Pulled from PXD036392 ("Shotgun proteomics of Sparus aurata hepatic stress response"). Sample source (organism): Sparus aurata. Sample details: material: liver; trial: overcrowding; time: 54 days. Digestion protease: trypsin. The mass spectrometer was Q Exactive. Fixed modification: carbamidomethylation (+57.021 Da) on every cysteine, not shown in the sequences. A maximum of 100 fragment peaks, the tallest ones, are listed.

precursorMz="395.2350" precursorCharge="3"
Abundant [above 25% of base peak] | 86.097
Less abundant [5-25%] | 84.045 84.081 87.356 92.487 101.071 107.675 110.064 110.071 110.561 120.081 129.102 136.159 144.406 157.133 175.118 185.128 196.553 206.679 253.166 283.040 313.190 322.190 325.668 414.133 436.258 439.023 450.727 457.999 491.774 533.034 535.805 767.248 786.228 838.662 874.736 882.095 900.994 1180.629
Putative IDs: {"LAQALQDLRR": "probable, 90%"}
Modified residues: none | Elemental formula: C50H90N18O15 | Calculated monoisotopic mass: 1182.6833 Da | Precursor mass error: -0.1 ppm | Matched intensity: 48% | Bond coverage: 4 of 9 | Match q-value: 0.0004 | Protein match: Lamin B2 (LMNB2, A0A671Y1Y3) | Organism: Sparus aurata | Order not shown by the fragments: A4-R9
Annotated peaks: {"84.045": "imm Q-NH3", "86.097": "imm L/I", "101.071": "imm Q", "157.133": "a2", "175.118": "y1", "185.128": "b2", "313.190": "b3", "436.258": "y7^2", "491.774": "y8-NH3^2", "535.805": "y9^2"}